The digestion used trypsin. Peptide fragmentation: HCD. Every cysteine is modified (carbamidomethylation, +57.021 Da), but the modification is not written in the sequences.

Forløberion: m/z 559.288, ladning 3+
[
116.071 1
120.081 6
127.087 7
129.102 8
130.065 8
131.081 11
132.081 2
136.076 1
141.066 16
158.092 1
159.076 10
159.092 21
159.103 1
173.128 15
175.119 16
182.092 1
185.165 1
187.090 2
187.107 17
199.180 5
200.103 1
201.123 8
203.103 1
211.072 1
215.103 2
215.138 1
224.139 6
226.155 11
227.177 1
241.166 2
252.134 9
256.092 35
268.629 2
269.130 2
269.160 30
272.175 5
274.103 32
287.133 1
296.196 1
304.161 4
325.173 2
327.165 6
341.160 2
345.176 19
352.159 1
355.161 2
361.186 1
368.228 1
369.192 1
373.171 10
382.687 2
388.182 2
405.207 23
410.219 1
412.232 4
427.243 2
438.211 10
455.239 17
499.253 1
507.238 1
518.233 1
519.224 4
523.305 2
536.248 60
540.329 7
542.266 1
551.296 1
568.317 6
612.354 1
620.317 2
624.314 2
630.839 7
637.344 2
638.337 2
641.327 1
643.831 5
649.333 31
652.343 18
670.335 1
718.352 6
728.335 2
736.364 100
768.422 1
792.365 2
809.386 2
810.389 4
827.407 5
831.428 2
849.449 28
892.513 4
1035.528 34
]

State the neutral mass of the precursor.
M = (m/z − 1.00728) × 3 = 1674.842 Da.

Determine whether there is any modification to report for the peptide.
Yes. What should be reported: carbamylation on K6.

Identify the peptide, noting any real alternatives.
GTDVPK[+43.0058]WISIMTER
Posterior probability: 99%

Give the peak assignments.
131.081 a2 | 141.066 b2-18 | 158.092 y1-17 | 159.076 b2 | 159.092 immonium W | 173.128 int IS-28 | 175.119 y1 | 187.107 int DV-28 | 201.123 int IS | 215.103 int DV | 241.166 int PK[+43.0058]-28 | 256.092 b3-18 | 268.629 y4^2 | 269.160 int PK[+43.0058] | 274.103 b3 | 287.133 y2-17 | 304.161 y2 | 325.173 y5^2 | 345.176 a4 | 355.161 b4-18 | 368.228 int VPK[+43.0058] | 373.171 b4 | 388.182 y3-17 | 405.207 y3 | 455.239 int PK[+43.0058]W | 518.233 y4-18 | 519.224 y4-17 | 536.248 y4 | 641.327 b6 | 643.831 y10-17^2 | 649.333 y5 | 652.343 y10^2 | 718.352 y6-18 | 736.364 y6 | 809.386 b7-18 | 827.407 b7 | 849.449 y7 | 1035.528 y8

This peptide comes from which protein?
Annexin A2 (ANXA2, P07355), residues 207 to 220; number of other genes with the same peptide: 1.

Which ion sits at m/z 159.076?
The signal at m/z 159.076 corresponds to b2, namely the first 2 residues (GT), charge 1+.